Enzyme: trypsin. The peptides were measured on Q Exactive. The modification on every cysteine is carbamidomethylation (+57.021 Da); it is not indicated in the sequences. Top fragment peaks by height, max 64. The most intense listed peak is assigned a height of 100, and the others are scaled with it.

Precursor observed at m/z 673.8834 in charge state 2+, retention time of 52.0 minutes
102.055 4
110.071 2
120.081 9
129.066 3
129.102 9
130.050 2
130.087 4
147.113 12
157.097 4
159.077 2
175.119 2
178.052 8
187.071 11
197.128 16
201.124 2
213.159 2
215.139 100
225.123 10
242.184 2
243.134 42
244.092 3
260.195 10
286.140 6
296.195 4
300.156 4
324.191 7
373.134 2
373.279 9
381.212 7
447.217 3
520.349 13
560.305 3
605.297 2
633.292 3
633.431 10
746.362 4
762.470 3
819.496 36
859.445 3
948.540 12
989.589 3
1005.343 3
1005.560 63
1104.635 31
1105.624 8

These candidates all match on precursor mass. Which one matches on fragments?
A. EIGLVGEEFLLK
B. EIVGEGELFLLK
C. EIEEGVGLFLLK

EIVGEGELFLLK, option B.

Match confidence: 99%
Fragment annotation: 102.055 [a1], 120.081 [immonium F], 129.102 [y1-H2O], 130.087 [y1-NH3], 147.113 [y1], 157.097 [internal VG], 159.077 [internal GE-CO], 187.071 [internal GE], 213.159 [internal IV], 215.139 [a2], 225.123 [b2-H2O], 242.184 [y2-H2O], 243.134 [b2], 244.092 [internal GEG], 260.195 [y2], 286.140 [internal VGE], 300.156 [internal GEL], 324.191 [b3-H2O], 373.134 [internal GEGE], 373.279 [y3], 381.212 [b4-H2O], 520.349 [y4], 633.431 [y5], 762.470 [y6], 819.496 [y7], 948.540 [y8], 1005.560 [y9], 1104.635 [y10]